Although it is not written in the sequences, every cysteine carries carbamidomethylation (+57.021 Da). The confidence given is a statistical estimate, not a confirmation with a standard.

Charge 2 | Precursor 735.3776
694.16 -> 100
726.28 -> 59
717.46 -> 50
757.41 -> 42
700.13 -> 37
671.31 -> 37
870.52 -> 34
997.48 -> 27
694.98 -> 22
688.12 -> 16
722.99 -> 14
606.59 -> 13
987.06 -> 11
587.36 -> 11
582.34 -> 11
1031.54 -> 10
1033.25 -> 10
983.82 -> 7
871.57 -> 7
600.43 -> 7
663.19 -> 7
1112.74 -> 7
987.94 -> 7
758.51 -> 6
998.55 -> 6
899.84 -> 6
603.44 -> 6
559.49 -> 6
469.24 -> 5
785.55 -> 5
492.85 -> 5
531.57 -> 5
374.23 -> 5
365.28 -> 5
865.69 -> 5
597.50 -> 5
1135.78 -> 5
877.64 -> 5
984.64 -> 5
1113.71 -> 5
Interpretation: EEVEIIGLHDTSK (0.99)
Error: -0.2 ppm; Intensity explained: 48%; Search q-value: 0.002; Protein match: Elongation factor Tu (tuf, A6QEK0); Specificity: one end was not made by the enzyme; Residues whose order the peaks leave open: H9-D10, T11-K13
Explained peaks:
694.16 -> 100 <?>
726.28 -> 59 <parent-H2O++>
717.46 -> 50 <?>
757.41 -> 42 <y_7>
700.13 -> 37 <y_6>
671.31 -> 37 <y_12++>
870.52 -> 34 <y_8>
997.48 -> 27 <?>
694.98 -> 22 <?>
688.12 -> 16 <?>
722.99 -> 14 <?>
606.59 -> 13 <y_11++>
987.06 -> 11 <?>
587.36 -> 11 <y_5>
582.34 -> 11 <b_5-H2O>
1031.54 -> 10 <?>
1033.25 -> 10 <?>
983.82 -> 7 <y_9>
871.57 -> 7 <y_8 13C>
600.43 -> 7 <b_5>
663.19 -> 7 <?>
1112.74 -> 7 <y_10>
987.94 -> 7 <?>
758.51 -> 6 <y_7 13C>
998.55 -> 6 <?>
899.84 -> 6 <?>
603.44 -> 6 <?>
559.49 -> 6 <?>
469.24 -> 5 <b_4-H2O>
785.55 -> 5 <?>
492.85 -> 5 <?>
531.57 -> 5 <?>
374.23 -> 5 <?>
365.28 -> 5 <?>
865.69 -> 5 <b_8-H2O>
597.50 -> 5 <?>
1135.78 -> 5 <b_10>
877.64 -> 5 <?>
984.64 -> 5 <y_9 13C>
1113.71 -> 5 <y_10 13C>

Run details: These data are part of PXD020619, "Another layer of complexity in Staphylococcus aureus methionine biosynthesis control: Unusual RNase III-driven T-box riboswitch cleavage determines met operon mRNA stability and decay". The sample was prepared from Staphylococcus aureus subsp. aureus str. Newman. Experimental condition: strain: Newman; material: cells; medium: chemically defined medium without methionine; treatment: methionine addition after methionine deprivation; dose: 10 mM methionine. Proteolysis: trypsin. Expect fragment mass errors of up to 0.5 m/z.